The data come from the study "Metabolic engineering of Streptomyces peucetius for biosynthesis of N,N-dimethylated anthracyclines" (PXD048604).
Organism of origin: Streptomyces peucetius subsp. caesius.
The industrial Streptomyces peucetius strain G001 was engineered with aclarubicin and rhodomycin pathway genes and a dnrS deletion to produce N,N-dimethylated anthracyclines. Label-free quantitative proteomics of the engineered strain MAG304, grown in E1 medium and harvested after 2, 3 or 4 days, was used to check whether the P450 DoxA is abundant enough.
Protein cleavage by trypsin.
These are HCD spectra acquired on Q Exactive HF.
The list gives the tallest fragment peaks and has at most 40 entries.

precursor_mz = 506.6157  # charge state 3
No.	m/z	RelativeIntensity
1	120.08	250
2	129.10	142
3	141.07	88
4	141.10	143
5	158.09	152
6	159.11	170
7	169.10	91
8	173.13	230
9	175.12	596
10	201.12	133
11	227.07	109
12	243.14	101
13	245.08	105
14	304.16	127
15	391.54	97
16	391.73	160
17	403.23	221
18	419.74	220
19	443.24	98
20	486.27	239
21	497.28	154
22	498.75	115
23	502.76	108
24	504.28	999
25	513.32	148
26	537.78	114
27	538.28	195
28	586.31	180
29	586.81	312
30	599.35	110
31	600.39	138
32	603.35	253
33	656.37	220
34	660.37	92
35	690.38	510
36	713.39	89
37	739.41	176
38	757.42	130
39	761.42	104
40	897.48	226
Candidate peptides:
- IRDTIGTASVTVER - almost certain
Calculated monoisotopic mass: 1516.8209 Da; Intensity explained: 56%; Bonds covered: 10 of 13; Organism: Streptomyces peucetius; Residues the ladder does not order: I1-T4
Peaks accounted for:
- y1-NH3+, 158.09
- int. VT-CO, 173.13
- y1+, 175.12
- int. VT, 201.12
- y2+, 304.16
- y3+, 403.23
- b4+, 486.27
- y4+, 504.28
- b5+, 599.35
- y5+, 603.35
- b6+, 656.37
- y6+, 690.38
- b7-H2O+, 739.41
- b7+, 757.42
- y7+, 761.42
- b9-H2O+, 897.48